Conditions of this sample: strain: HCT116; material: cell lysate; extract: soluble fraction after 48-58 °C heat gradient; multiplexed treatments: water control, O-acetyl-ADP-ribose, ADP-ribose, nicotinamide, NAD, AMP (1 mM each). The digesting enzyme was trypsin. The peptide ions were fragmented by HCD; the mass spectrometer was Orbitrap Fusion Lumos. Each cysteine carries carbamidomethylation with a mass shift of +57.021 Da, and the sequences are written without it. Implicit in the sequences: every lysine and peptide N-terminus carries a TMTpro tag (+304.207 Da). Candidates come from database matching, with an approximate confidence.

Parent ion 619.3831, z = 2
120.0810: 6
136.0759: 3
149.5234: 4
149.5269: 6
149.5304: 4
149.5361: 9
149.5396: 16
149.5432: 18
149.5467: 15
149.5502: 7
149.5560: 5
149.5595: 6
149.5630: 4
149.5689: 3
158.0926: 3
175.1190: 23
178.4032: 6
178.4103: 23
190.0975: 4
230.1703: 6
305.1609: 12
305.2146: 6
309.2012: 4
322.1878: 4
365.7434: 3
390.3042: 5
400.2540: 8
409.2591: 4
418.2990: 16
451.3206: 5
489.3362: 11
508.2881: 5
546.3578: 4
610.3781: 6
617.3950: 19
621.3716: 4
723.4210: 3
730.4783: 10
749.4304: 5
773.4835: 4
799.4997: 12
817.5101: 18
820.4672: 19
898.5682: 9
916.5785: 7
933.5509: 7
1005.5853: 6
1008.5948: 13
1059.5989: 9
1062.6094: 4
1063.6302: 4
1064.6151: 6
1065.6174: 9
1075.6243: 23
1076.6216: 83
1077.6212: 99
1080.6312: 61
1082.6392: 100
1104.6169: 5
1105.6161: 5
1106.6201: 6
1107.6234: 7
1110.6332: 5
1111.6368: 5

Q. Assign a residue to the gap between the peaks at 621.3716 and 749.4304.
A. Between the peaks lies a gap of 128.0588, matching glutamine (Q), for which the residue mass is 128.0586.

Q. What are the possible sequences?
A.
#1 LAQLSVFR, probability 99%

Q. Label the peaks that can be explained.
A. immonium F = 120.0810; y1-NH3 = 158.0926; y1 = 175.1190; y2-NH3 = 305.1609; tag ion = 305.2146; y2 = 322.1878; a1 = 390.3042; b1 = 418.2990; b2 = 489.3362; y4 = 508.2881; p-H2O++ = 610.3781; b3 = 617.3950; y5 = 621.3716; b4 = 730.4783; y6 = 749.4304; b5-H2O = 799.4997; b5 = 817.5101; y7 = 820.4672; b6-H2O = 898.5682; b6 = 916.5785

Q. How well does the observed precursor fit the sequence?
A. theoretical_mz=619.3830; error=+0.1 ppm.

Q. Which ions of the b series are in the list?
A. b1, b2, b3, b4, b5 and b6.

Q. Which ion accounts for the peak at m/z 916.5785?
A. The ion b6 gives the peak at m/z 916.5785; it corresponds to the first 6 residues (LAQLSV), charge 1+.